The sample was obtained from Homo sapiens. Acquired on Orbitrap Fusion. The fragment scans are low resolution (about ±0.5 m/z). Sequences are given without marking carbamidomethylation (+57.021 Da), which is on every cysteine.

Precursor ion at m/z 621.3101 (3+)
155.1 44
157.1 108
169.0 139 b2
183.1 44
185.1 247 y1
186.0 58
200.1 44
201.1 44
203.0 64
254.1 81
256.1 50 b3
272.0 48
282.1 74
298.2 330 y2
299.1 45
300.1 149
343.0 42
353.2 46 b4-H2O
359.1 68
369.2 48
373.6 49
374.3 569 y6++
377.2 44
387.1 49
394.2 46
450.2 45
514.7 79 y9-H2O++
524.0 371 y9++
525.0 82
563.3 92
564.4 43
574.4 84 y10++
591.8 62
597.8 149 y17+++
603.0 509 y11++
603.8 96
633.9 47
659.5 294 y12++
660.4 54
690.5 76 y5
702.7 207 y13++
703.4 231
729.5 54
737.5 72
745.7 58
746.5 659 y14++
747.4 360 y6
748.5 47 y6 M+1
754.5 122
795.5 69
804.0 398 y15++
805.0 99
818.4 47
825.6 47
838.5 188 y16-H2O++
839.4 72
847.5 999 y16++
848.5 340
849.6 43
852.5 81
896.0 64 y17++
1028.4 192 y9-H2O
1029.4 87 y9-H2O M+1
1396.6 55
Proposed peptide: APSDSSLGTPSDGR[Label:13C(6)15N(4)]PELR[Label:13C(6)15N(4)]
ID confidence: confident, 99%
Not ruled out: none
Modifications: a heavy SILAC label on R14 and a heavy SILAC label on R18 | Backbone bonds with an ion: 13 of 17 | From protein: Cdc42-interacting protein 4 (TRIP10, Q15642) | Observed mass: 1860.908 Da | Residues whose order the peaks leave open: P10-D12, R14-E16